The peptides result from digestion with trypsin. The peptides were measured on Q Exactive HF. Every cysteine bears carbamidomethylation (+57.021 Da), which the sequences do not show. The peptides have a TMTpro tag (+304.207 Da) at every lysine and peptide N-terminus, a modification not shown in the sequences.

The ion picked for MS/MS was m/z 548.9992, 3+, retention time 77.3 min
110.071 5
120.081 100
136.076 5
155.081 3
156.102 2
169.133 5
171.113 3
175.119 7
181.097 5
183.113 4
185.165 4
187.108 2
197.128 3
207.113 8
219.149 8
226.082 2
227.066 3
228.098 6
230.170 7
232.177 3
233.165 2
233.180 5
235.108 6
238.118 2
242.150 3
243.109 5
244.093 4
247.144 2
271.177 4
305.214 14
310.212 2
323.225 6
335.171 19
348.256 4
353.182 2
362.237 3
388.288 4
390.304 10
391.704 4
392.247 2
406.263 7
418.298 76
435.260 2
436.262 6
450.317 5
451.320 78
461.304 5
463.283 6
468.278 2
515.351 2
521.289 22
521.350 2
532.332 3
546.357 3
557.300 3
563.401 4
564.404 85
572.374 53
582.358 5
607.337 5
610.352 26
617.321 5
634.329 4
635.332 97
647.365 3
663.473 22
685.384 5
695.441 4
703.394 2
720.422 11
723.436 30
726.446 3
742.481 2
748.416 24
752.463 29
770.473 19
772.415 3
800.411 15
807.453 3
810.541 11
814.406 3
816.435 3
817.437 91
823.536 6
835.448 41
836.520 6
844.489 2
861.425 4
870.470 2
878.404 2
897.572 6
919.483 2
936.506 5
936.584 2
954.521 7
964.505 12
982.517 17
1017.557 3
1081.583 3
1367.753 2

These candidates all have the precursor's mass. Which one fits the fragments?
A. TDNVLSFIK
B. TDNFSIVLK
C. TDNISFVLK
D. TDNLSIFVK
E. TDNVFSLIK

Option C, TDNISFVLK.

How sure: confident
Matched peaks:
  120.081 imm(F)
  207.113 SF-CO internal
  219.149 FV-CO internal
  235.108 SF internal
  247.144 FV internal
  305.214 intact tag
  406.263 b1
  451.320 y1
  521.289 b2
  564.404 y2
  607.337 a3
  617.321 b3-H2O
  635.332 b3
  663.473 y3
  720.422 a4
  748.416 b4
  807.453 a5
  810.541 y4
  817.437 b5-H2O
  835.448 b5
  897.572 y5
  954.521 a6
  964.505 b6-H2O
  982.517 b6
  1081.583 b7